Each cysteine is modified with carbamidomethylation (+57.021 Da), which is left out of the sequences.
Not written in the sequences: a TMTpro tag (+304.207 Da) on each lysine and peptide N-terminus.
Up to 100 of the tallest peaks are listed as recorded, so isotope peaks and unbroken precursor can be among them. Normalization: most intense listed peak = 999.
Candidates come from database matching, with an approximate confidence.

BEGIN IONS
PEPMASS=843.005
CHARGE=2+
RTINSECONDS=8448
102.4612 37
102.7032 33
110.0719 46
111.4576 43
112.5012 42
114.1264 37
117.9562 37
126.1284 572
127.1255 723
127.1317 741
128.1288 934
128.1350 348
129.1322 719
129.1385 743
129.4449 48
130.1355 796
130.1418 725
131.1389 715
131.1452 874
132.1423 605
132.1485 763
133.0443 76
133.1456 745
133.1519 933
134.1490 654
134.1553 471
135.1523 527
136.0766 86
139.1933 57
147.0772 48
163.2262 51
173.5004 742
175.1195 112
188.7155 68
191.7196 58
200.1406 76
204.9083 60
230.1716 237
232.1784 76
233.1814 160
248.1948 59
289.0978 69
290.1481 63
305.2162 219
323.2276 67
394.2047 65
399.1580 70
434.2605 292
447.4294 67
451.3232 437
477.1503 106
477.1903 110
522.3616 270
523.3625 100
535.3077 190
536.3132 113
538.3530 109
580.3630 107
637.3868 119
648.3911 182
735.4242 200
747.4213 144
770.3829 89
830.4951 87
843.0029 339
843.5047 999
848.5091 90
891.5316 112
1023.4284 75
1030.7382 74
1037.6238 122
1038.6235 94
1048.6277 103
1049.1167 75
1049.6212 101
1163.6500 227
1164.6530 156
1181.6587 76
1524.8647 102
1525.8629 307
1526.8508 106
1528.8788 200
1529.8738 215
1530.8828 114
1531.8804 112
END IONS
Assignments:
- y1, 451.3232
- y2, 522.3616
- y3, 637.3868
- y7, 1037.6238
- b1, 434.2605
- b2, 535.3077
- b3, 648.3911
- b4, 735.4242
- b5, 848.5091
- b7, 1048.6277
- b8, 1163.6500
- b5-H2O, 830.4951
- prec++, 843.0029
- cleaved tag, 305.2162
- reporter ion, 126.1284
- reporter ion, 127.1255
- reporter ion, 127.1317
- reporter ion, 128.1288
- reporter ion, 128.1350
- reporter ion, 129.1322
- reporter ion, 129.1385
- reporter ion, 130.1355
- reporter ion, 130.1418
- reporter ion, 131.1389
- reporter ion, 131.1452
- reporter ion, 132.1423
- reporter ion, 132.1485
- reporter ion, 133.1456
- reporter ion, 133.1519
- reporter ion, 134.1490
- reporter ion, 134.1553
- reporter ion, 135.1523
- y2 iso1, 523.3625
- b2 iso1, 536.3132
- y7 iso1, 1038.6235
- b8 iso1, 1164.6530
Top candidate: ETLSLTVDAK
Estimated probability: 99%
Calculated monoisotopic mass: 1683.9904 Da
Matched intensity: 73%
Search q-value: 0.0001
Protein match: Serine/threonine-protein phosphatase 6 regulatory subunit 3 (Ppp6r3, Q922D4)
Position in protein: 771-780
Taxon: Mus musculus
Observed mass: 1683.995 Da
Residues the ladder does not order: T6-V7

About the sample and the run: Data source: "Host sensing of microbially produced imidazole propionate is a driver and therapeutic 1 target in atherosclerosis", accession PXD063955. Organism of origin: Mus musculus. Proteins were digested with trypsin. Mass spectrometer: Orbitrap Fusion. Fragmentation method: HCD.